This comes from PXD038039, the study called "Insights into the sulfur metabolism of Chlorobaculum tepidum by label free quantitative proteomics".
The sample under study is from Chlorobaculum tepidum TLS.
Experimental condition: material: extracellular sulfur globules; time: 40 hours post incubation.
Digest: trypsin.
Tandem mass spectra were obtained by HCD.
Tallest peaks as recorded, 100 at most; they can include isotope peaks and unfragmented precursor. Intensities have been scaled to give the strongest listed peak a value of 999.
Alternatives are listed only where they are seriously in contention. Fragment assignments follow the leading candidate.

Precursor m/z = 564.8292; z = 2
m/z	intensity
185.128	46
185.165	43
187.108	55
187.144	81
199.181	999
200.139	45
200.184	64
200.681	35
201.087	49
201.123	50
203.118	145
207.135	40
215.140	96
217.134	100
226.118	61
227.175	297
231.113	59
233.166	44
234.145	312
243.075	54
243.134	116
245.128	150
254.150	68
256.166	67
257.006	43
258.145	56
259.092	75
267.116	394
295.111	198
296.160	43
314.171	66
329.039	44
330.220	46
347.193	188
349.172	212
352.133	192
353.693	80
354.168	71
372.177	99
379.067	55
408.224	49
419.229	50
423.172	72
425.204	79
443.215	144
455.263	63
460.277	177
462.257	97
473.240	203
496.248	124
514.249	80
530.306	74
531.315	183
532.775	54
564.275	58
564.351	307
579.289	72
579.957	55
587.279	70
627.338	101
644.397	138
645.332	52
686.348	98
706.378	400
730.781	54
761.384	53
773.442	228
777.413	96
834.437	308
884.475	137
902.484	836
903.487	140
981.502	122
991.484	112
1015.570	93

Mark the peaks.
347.193: y3; 460.277: y4; 531.315: y5; 644.397: y6; 773.442: y7; 902.484: y8; 1015.570: y9; 227.175: b2; 258.145: y2-H2O; 884.475: y8-H2O; 199.181: a2; 256.166: internal ALA; 296.160: internal ELA-H2O; 314.171: internal ELA; 354.168: internal IEE-H2O; 372.177: internal IEE; 443.215: internal EELA; 200.184: a2 M+1; 903.487: y8 M+1

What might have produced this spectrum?
LIEELALAEK
Match confidence: 0.99
Runners-up: none in contention

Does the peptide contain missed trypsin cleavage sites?
No missed cleavages.

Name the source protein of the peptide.
7,8-dihydroneopterin aldolase (folB, Q8KB54), residues 89 to 98.

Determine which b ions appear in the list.
b2.